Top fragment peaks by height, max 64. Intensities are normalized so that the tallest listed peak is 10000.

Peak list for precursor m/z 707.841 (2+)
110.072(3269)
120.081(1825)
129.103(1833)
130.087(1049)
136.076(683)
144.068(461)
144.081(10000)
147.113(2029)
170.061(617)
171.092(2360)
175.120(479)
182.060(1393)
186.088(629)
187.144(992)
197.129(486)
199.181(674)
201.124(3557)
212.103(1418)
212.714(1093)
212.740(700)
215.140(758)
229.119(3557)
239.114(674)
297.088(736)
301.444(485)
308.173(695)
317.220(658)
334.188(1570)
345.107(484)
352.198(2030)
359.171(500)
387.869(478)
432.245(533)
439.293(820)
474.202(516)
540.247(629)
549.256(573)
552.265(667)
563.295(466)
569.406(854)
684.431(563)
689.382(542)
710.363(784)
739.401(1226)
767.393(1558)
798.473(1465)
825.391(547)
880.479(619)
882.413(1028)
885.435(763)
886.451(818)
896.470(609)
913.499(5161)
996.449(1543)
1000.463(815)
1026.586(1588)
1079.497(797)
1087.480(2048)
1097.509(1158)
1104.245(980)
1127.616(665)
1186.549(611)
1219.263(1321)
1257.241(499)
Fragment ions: y1 (147.11) | y4 (552.27) | y7 (885.44) | y8 (1000.46) | b2 (229.12) | y1-H2O (129.10) | y1-NH3 (130.09) | a2 (201.12) | imm. F (120.08)
Proposed peptides:
1. DLVSDFSVFEEK - 95%
Modifications: none | Formula: C64H95N13O23 | Intensity explained: 20% | Bond coverage: 5 of 11 | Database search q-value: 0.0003 | From protein: Adenylosuccinate synthetase (adssl, A0A8M1P7Y0) | Species: Danio rerio

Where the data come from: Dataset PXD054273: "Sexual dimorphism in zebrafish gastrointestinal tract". This one is from Danio rerio. The digestion used trypsin. The instrument in this experiment was Q Exactive HF; ions were fragmented by HCD.